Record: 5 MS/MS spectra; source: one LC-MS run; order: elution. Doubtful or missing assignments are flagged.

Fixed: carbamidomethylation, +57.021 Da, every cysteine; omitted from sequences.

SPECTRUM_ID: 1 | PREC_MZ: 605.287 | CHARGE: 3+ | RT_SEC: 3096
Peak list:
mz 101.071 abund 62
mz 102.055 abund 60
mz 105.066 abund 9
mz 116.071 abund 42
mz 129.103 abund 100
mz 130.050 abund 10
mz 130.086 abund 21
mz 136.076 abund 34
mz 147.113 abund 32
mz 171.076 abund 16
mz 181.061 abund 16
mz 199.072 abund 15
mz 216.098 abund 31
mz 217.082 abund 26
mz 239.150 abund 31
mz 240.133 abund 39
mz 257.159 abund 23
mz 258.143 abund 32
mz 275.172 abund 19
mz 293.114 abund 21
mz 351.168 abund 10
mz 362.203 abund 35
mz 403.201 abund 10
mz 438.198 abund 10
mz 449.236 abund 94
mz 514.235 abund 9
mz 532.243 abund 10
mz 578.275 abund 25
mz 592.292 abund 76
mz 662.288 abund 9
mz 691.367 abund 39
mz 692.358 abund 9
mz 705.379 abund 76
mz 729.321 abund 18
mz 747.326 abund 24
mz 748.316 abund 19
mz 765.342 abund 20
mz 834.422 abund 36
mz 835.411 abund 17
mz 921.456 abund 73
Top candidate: QKYEESQSELE[Methyl]SSQK - 80%; else QKYEESQSE[Methyl]LESSQK - 10%
Identified fragments for the leading candidate: 147.113 y1 +K | 275.172 y2 +Q | 362.203 y3 +S | 449.236 y4 +S | 592.292 y5 +E[Methyl] | 705.379 y6 +L | 834.422 y7 +E | 921.456 y8 +S | 257.159 b2 +QK | 765.342 b6 | 129.103 y1-18 | 130.086 y1-17 | 258.143 y2-17 | 239.150 b2-18 | 240.133 b2-17 | 403.201 b3-17 | 532.243 b4-17 | 747.326 b6-18 | 748.316 b6-17 | 438.198 b7-18^2 | 101.071 a1 | 199.072 int. ES-18 | 216.098 int. SQ | 217.082 int. ES | 293.114 int. YE | 102.055 imm. E | 136.076 imm. Y

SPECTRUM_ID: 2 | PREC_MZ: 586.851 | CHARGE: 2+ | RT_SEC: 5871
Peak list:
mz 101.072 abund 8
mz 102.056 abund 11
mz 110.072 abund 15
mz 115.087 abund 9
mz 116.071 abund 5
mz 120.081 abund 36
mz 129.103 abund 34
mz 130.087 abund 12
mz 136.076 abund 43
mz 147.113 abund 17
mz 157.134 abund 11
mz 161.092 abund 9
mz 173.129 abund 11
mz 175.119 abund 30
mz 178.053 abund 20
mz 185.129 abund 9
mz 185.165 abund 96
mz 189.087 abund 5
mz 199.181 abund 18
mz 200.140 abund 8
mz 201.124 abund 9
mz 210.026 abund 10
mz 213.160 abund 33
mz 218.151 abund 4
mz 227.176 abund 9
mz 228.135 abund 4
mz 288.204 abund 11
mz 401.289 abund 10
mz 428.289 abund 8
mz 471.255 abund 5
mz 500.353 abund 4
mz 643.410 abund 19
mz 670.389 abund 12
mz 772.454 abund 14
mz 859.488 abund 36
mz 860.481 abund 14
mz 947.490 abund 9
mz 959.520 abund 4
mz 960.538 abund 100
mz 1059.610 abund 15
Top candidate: IVTSEE[Methyl]VIIR - 85%
Identified fragments: 175.119 y1 +R | 288.204 y2 +I | 401.289 y3 +I | 500.353 y4 +V | 643.410 y5 +E[Methyl] | 772.454 y6 +E | 859.488 y7 +S | 960.538 y8 +T | 1059.610 y9 +V | 213.160 b2 +IV | 185.165 a2 | 161.092 int. TS-28 | 173.129 int. VT-28 | 189.087 int. TS | 199.181 int. II-28 | 201.124 int. VT | 227.176 int. II | 102.056 imm. E

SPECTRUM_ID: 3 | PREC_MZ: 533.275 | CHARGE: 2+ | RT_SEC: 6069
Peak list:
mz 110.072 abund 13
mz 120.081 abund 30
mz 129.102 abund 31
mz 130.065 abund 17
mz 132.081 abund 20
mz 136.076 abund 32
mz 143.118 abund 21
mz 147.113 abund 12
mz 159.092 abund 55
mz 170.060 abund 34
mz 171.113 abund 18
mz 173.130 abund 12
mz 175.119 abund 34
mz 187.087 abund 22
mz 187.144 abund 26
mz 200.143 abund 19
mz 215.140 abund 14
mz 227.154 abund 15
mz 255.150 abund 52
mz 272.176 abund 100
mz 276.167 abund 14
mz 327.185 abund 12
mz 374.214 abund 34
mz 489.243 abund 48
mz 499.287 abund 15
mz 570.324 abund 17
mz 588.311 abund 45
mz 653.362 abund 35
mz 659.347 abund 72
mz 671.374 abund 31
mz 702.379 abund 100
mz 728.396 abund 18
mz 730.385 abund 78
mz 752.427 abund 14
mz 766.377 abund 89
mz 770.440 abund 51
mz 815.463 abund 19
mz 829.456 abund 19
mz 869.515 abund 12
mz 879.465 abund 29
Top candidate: WISIM[Oxidation]TE[Methyl]R - 35%
Identified fragments: 175.119 y1 +R | 766.377 y6 | 879.465 y7 +I | 702.379 y6-64 | 815.463 y7-64 | 272.176 a2 | 159.092 imm. W

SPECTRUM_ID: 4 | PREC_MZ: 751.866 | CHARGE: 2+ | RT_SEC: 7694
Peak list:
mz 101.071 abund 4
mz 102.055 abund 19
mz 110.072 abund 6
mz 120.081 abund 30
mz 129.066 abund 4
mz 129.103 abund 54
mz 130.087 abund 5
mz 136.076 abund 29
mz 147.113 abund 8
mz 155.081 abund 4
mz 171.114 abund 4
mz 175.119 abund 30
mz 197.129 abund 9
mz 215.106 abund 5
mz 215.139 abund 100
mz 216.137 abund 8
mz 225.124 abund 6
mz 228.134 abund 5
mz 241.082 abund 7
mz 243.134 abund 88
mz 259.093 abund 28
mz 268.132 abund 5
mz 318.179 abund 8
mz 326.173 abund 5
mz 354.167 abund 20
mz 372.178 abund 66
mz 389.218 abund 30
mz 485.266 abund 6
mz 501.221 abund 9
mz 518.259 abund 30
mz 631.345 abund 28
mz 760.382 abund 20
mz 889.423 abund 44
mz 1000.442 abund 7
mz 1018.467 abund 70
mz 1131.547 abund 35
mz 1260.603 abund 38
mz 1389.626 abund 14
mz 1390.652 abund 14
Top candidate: IEELEEELEAE[Methyl]R - 75%; else IEELEEEIEAE[Methyl]R - 15%
Identified fragments for the leading candidate: 175.119 y1 +R | 318.179 y2 +E[Methyl] | 389.218 y3 +A | 518.259 y4 +E | 631.345 y5 +L | 760.382 y6 +E | 889.423 y7 +E | 1018.467 y8 +E | 1131.547 y9 +L | 1260.603 y10 +E | 1389.626 y11 +E | 243.134 b2 +IE | 372.178 b3 +E | 485.266 b4 +L | 501.221 y4-17 | 1000.442 y8-18 | 225.124 b2-18 | 354.167 b3-18 | 215.139 a2 | 241.082 int. EE-18 | 259.093 int. EE | 102.055 imm. E

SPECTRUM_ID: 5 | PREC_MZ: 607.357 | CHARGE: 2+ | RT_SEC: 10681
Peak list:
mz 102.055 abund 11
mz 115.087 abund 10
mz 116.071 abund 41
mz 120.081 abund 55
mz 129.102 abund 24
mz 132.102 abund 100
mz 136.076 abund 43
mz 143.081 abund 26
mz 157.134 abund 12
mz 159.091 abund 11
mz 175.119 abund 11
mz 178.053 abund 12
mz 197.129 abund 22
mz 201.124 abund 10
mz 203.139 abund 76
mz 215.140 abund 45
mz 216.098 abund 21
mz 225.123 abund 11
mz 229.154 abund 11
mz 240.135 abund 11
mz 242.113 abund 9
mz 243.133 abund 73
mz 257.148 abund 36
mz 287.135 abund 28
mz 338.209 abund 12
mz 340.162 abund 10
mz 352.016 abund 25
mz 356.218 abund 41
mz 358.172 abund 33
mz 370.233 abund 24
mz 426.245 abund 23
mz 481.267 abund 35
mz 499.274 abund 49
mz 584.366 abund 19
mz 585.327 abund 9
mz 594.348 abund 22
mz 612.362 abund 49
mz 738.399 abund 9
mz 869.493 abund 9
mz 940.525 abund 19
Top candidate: ELIE[Methyl]IISGAAAL - 90%
Identified fragments: 132.102 y1 +L | 203.139 y2 +A | 243.133 b2 +EL | 356.218 b3 +I | 499.274 b4 +E[Methyl] | 612.362 b5 +I | 869.493 b8 +ISG | 940.525 b9 +A | 225.123 b2-18 | 338.209 b3-18 | 481.267 b4-18 | 594.348 b5-18 | 102.055 a1 | 215.140 a2 | 584.366 a5 | 115.087 int. AA-28 | 143.081 int. AA | 201.124 int. IS | 216.098 int. SGA | 229.154 int. IE[Methyl]-28 | 257.148 int. IE[Methyl] | 287.135 int. SGAA | 370.233 int. LIE[Methyl]

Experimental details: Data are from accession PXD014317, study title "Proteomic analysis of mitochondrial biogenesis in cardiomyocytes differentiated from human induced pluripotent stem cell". Species listed for the study: Homo sapiens and Mus musculus. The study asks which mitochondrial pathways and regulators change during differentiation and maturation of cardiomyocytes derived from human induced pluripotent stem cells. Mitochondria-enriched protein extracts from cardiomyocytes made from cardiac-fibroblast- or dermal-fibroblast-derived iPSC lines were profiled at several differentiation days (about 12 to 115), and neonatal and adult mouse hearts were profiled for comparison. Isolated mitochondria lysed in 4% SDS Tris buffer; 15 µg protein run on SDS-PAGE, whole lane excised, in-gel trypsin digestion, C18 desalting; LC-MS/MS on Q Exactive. Recorded for this sample: material: iPSC-derived cardiomyocytes; time: day 39 of differentiation; extract: mitochondria-enriched protein extract. Enzyme: trypsin. Spectrometer: Q Exactive.